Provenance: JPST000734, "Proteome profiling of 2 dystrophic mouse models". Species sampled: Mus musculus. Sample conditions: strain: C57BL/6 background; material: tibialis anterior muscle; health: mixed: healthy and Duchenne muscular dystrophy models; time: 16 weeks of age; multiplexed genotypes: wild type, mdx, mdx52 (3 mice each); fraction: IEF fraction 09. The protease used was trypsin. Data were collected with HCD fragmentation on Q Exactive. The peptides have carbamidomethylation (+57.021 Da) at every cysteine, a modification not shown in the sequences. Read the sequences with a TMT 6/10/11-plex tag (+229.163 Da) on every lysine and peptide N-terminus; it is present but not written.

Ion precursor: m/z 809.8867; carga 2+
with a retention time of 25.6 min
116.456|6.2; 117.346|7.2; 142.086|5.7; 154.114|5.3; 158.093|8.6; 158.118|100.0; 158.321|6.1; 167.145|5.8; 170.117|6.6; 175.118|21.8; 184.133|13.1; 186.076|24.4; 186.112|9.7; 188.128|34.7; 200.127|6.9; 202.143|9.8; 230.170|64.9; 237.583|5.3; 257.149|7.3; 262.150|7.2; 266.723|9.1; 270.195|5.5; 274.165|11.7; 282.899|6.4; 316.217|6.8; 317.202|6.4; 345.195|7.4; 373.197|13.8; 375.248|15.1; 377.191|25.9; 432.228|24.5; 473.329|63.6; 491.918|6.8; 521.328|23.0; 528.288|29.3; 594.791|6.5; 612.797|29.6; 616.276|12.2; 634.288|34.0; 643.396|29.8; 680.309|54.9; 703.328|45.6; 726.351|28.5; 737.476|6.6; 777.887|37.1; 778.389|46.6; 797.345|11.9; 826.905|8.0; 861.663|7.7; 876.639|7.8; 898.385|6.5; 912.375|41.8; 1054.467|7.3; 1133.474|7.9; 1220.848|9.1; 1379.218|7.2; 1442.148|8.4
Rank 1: SDSDYDM[Oxidation]SPK
Confidence: almost certain, 99%
PTMs: oxidation on M7; Chemical formula: C62[13C]8H109N13[15N]2O26S; Theoretical neutral mass: 1617.7598 Da; Cleavages seen: 6 of 9; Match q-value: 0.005; Protein: 3',5'-cyclic-AMP phosphodiesterase 4A (Pde4a, O89084); Protein positions: 145-154; Protein's organism: Mus musculus
Identified fragments: 230.17 is intact tag | 473.33 is y2 | 778.39 is prec-64^2 iso1 | 912.38 is b6 | 777.89 is prec-64^2 | 634.29 is b4 | 643.40 is y4-64 | 432.23 is b2 | 616.28 is b4-18 | 797.35 is b5 | 317.20 is b1